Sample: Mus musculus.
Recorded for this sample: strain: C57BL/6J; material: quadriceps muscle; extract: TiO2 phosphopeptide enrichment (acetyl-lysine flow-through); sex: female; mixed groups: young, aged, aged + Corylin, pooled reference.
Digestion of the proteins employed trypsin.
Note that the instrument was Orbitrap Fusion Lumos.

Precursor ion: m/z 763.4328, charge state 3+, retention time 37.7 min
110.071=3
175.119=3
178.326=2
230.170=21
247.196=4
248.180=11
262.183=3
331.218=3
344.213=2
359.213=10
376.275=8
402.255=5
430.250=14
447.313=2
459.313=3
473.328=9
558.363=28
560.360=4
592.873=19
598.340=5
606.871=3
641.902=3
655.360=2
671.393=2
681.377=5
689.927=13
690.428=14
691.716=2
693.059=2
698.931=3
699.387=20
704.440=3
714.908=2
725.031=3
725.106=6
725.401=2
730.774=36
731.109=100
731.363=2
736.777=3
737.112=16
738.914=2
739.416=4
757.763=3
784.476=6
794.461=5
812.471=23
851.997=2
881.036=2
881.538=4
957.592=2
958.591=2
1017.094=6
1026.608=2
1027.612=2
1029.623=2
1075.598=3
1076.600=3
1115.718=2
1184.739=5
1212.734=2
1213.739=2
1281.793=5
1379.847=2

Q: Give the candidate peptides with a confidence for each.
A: (tmt)-EAPATLPPS(ph)PTK(tmt)SPK(tmt)
Chance of being right: 0.99

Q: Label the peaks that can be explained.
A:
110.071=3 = ?
175.119=3 = ?
178.326=2 = ?
230.170=21 = intact tag
247.196=4 = ?
248.180=11 = ?
262.183=3 = ?
331.218=3 = a(1)
344.213=2 = ?
359.213=10 = b(1)
376.275=8 = y(1)
402.255=5 = a(2)
430.250=14 = b(2)
447.313=2 = ?
459.313=3 = y(4)^2
473.328=9 = y(2)
558.363=28 = y(6)^2
560.360=4 = y(3)
592.873=19 = y(7)-98^2
598.340=5 = b(4)
606.871=3 = ?
641.902=3 = ?
655.360=2 = ?
671.393=2 = a(5)
681.377=5 = b(5)-18
689.927=13 = y(9)-98^2
690.428=14 = y(9)-98^2 13C
691.716=2 = ?
693.059=2 = ?
698.931=3 = ?
699.387=20 = b(5)
704.440=3 = ?
714.908=2 = ?
725.031=3 = ?
725.106=6 = ?
725.401=2 = ?
730.774=36 = precursor-98^3
731.109=100 = ?
731.363=2 = ?
736.777=3 = ?
737.112=16 = ?
738.914=2 = y(9)^2
739.416=4 = ?
757.763=3 = precursor-17^3
784.476=6 = a(6)
794.461=5 = b(6)-18
812.471=23 = b(6)
851.997=2 = ?
881.036=2 = y(13)-98^2
881.538=4 = ?
957.592=2 = ?
958.591=2 = ?
1017.094=6 = ?
1026.608=2 = ?
1027.612=2 = ?
1029.623=2 = ?
1075.598=3 = b(9)-98
1076.600=3 = b(9)-98 13C
1115.718=2 = y(6)
1184.739=5 = y(7)-98
1212.734=2 = ?
1213.739=2 = ?
1281.793=5 = y(8)-98
1379.847=2 = ?

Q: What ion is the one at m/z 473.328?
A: That peak, m/z 473.328, is y(2): the last 2 residues (PK), charge 1+.

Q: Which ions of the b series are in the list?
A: b1, b2, b4, b5 and b6.

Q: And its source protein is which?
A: Nascent polypeptide-associated complex subunit alpha, muscle-specific form (Naca, P70670), residues 1571 to 1585.